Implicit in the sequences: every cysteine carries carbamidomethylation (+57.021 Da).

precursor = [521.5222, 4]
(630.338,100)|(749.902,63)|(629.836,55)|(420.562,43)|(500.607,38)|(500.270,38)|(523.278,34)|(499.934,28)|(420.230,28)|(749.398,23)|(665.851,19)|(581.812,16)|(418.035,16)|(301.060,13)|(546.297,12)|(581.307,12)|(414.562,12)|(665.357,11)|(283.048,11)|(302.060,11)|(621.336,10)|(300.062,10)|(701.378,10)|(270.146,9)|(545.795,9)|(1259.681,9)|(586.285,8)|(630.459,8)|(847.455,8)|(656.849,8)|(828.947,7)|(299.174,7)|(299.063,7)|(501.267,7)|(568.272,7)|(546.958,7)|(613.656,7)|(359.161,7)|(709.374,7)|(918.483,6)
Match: GAVAEGTPAAPATAAGEKKEEK (fairly confident)
Modified residues: none; Monoisotopic mass: 2082.0593 Da; Intensity explained: 44%; Bond coverage: 8 of 21; Source protein: Sec translocon accessory complex subunit YajC (yajC, Q1D3B5); Location: 97-118; Protein's organism: Myxococcus xanthus; Stretches of unproven order: G1-A4, E5-T7, P8-A9, T13-A14, G16-K22
Interpreted peaks:
(630.338,100) "?"|(749.902,63) "?"|(629.836,55) "y12^2"|(420.562,43) "?"|(500.607,38) "y15^3+2i"|(500.270,38) "y15^3+i"|(523.278,34) "?"|(499.934,28) "y15^3"|(420.230,28) "y12^3"|(749.398,23) "y15^2"|(665.851,19) "?"|(581.812,16) "y11^2+i"|(418.035,16) "?"|(301.060,13) "?"|(546.297,12) "y10^2+i"|(581.307,12) "y11^2"|(414.562,12) "?"|(665.357,11) "y13^2"|(283.048,11) "?"|(302.060,11) "?"|(621.336,10) "?"|(300.062,10) "?"|(701.378,10) "?"|(270.146,9) "int. TPA"|(545.795,9) "y10^2"|(1259.681,9) "?"|(586.285,8) "b7"|(630.459,8) "?"|(847.455,8) "y7"|(656.849,8) "y13-17^2"|(828.947,7) "?"|(299.174,7) "b4"|(299.063,7) "?"|(501.267,7) "?"|(568.272,7) "b7-18"|(546.958,7) "?"|(613.656,7) "?"|(359.161,7) "?"|(709.374,7) "?"|(918.483,6) "y8"

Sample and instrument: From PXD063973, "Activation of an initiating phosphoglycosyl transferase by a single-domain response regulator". Organism: Myxococcus xanthus DK 1622. Experimental condition: strain: DK1622 background; material: cells. Protein digestion was performed with trypsin. The instrument was Orbitrap Exploris 480, and the fragmentation method was HCD.